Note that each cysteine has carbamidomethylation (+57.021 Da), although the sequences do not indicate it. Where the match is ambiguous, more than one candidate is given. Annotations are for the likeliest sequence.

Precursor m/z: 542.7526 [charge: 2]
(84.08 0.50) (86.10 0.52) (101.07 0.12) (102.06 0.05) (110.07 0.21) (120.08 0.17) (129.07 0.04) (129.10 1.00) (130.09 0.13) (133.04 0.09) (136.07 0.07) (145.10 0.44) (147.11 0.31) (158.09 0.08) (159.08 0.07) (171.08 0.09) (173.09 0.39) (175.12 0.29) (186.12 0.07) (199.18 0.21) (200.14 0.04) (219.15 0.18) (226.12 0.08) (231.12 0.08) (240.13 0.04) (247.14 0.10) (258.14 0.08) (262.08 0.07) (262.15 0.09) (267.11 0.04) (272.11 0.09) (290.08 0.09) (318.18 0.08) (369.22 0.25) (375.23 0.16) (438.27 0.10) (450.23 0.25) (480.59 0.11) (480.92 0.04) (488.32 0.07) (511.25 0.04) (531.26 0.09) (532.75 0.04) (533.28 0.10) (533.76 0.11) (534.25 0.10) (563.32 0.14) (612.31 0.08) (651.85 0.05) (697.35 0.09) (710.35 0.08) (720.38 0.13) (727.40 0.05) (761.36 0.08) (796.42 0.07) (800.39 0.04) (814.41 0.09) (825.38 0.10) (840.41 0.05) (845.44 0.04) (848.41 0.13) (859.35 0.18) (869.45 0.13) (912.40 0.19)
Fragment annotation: y1 +R 175.12; y2 +S 262.15; y4 +ST 450.23; y5 +I 563.32; y6 +M[Oxidation] 710.35; y7 +D 825.38; y8 +S 912.40; b2 +TA 173.09; y1-NH3 158.09; y8-CH4SO 848.41; a2 145.10; immonium L/I 86.10
Peptide call: TASDM[Oxidation]ISTSR
ID confidence: 0.99
Mods: oxidation on M5
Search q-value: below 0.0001
Organism: Nasonia vitripennis
Residues whose order the peaks leave open: T1-A2, S7-T8

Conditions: The sample comes from Nasonia vitripennis. Digestion enzyme: trypsin. Data were collected on Q Exactive HF.